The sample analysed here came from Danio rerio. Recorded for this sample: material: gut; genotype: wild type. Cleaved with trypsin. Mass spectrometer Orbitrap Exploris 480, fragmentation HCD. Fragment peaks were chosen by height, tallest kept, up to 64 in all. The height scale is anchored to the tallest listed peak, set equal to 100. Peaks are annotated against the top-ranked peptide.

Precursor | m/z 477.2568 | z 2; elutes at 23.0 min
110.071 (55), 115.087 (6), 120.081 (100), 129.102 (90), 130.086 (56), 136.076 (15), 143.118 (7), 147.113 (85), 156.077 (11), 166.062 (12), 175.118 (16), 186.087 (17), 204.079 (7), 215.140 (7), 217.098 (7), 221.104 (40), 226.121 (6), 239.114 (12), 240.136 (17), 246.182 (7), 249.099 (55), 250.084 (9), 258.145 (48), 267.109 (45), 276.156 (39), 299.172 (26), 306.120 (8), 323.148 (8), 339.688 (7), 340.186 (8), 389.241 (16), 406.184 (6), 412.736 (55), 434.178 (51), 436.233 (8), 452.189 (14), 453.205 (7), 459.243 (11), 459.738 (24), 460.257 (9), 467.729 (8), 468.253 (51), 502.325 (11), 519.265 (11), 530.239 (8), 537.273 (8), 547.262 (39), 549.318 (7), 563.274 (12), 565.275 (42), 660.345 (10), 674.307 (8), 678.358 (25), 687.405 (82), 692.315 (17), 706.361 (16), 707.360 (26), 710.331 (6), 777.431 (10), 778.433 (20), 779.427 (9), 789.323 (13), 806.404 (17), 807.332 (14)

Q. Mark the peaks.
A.
* 147.113 = y(1) +K
* 276.156 = y(2) +E
* 389.241 = y(3) +I
* 502.325 = y(4) +L
* 687.405 = y(6) +GQ
* 412.736 = y(7)²⁺ +H
* 267.109 = b(2) +EH
* 452.189 = b(4) +GQ
* 565.275 = b(5) +L
* 678.358 = b(6) +I
* 129.102 = y(1)-H2O
* 130.086 = y(1)-NH3
* 258.145 = y(2)-H2O
* 249.099 = b(2)-H2O
* 306.120 = b(3)-H2O
* 434.178 = b(4)-H2O
* 547.262 = b(5)-H2O
* 660.345 = b(6)-H2O
* 239.114 = a(2)
* 468.253 = p-H2O²⁺
* 186.087 = int GQ
* 299.172 = int GQL
* 323.148 = int HGQ
* 436.233 = int HGQL
* 110.071 = immonium H

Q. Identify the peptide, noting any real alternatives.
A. EHGQLIEK
Confidence in the match: 99%

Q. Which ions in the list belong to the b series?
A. b2, b4, b5 and b6.

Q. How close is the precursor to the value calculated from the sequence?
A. Using the theoretical m/z of 477.2562, one obtains an error of +1.3 ppm.